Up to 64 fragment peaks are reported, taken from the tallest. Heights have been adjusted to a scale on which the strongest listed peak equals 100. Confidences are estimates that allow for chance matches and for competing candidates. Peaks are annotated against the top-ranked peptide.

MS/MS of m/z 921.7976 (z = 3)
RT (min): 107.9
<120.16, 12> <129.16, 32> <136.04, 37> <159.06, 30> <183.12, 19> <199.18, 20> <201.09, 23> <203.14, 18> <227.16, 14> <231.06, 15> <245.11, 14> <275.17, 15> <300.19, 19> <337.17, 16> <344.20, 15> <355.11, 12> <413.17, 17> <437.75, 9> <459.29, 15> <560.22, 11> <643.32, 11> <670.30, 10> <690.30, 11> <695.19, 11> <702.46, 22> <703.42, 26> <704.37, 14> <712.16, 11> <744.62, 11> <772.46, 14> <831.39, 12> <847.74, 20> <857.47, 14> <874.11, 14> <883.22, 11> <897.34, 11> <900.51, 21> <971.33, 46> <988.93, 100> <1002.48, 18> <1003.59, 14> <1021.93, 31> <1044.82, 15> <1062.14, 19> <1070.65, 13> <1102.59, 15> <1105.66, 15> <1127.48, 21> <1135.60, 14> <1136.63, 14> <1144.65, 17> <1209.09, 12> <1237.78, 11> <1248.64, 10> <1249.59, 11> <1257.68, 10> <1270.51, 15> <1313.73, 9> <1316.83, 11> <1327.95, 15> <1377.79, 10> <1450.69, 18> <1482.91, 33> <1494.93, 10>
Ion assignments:
y3+: 275.17
y5+: 459.29
y7+: 643.32
y8+: 772.46
y9+: 900.51
y11+: 1070.65
y12+: 1127.48
y13+: 1313.73
b12++: 690.30
b13+: 1450.69
b15++: 847.74
b16++: 897.34
y1-H2O+: 129.16
y2-NH3+: 201.09
y10+ or y19++: 971.33
imm. F: 120.16
imm. W: 159.06
Leading candidate: VDM[Oxidation]VDVFRNSEAAWGVAQEAIAIGAK, probability 90%
Chemical formula: C121H191N33O39S | Calculated monoisotopic mass: 2762.3698 Da | Precursor error: +0.4 ppm

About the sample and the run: Digestion was done with trypsin. Data were collected with HCD fragmentation on Orbitrap Fusion. Fragment m/z values are accurate only to about 0.5.